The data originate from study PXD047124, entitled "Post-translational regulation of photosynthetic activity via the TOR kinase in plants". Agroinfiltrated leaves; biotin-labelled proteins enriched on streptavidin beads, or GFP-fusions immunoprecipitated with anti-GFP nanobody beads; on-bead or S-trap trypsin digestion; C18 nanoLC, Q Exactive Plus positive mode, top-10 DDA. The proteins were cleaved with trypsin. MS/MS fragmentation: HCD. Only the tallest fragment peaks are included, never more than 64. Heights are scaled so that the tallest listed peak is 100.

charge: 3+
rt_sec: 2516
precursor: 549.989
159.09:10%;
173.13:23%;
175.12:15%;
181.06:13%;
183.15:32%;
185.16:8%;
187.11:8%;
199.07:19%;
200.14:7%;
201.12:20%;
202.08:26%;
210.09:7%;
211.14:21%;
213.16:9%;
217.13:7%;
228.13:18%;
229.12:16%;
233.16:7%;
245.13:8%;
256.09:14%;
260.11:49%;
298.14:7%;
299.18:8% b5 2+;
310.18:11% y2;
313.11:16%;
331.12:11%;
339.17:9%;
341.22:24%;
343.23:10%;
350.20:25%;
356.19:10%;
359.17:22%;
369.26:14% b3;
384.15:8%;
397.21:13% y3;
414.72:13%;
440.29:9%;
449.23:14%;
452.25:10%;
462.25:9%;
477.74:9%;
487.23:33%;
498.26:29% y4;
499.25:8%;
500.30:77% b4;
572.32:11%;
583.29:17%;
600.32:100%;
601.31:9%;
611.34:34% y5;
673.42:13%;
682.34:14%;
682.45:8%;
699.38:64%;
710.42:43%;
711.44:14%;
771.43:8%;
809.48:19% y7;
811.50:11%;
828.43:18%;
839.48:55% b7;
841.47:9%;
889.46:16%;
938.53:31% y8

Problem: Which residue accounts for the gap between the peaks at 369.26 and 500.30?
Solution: Spacing 131.04 -> methionine (M), residue mass 131.04.

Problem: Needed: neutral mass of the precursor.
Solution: The m/z less the proton mass (1.00728), all multiplied by 3, is 1646.945 Da.

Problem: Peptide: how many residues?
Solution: 14 residues.

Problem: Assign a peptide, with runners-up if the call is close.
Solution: RVIMPLEVVLTSYK
Estimated confidence: 0.99

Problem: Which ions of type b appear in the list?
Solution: b3, b4, b5 and b7.

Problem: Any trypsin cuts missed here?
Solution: Missed cleavages: 1; C-terminal to R1.

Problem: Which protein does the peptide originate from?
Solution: H/ACA ribonucleoprotein complex subunit 4 (LOC104235961, A0A1U7XNN1, Nicotiana sylvestris), residues 286 to 299 (shared; other genes: 2).

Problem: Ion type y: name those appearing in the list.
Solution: y2, y3, y4, y5, y7 and y8.